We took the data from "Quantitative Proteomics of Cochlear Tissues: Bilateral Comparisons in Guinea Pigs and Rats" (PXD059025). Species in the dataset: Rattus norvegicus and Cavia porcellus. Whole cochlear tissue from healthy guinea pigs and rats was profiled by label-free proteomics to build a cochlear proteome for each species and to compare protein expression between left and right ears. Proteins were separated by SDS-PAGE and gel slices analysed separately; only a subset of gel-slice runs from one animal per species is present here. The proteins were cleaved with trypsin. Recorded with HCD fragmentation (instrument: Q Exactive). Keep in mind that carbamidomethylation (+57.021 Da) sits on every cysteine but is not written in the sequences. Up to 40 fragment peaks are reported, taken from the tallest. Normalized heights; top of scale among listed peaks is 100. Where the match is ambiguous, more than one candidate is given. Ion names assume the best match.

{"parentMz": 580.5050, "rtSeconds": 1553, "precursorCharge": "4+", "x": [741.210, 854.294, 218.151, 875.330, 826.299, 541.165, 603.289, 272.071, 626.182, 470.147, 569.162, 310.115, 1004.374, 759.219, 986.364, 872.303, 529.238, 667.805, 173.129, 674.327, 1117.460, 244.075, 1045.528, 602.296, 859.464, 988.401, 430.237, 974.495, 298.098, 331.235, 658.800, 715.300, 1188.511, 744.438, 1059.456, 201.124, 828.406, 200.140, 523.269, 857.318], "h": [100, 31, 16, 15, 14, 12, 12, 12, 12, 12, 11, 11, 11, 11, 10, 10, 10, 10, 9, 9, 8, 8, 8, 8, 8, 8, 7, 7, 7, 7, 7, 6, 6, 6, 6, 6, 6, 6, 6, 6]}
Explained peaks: 741.210 b6-18, 854.294 b7-18, 218.151 y2, 603.289 y10(2+), 272.071 b2-18, 626.182 b5-18, 470.147 int CHGD, 569.162 b4-18, 310.115 int HGD, 759.219 b6, 986.364 b16-17(2+), 872.303 b7, 529.238 int DRQE, 667.805 y11(2+), 1045.528 y9, 859.464 y7, 430.237 y7(2+), 974.495 y8, 298.098 int CH, 331.235 y3, 658.800 y11-18(2+), 744.438 y6, 201.124 y2-17, 200.140 y2-18, 523.269 y9(2+), 857.318 b14-18(2+)
Suggested sequence: ECCHGDLLECADDRQELAK (0.99)
Modifications: only the fixed ones | Precursor error: +7.9 ppm | Intensity explained: 73% | Protein match: Albumin (ALB, Q6WDN9) | Location: 268-286 | Organism: Cavia porcellus | Precursor neutral mass: 2317.991 Da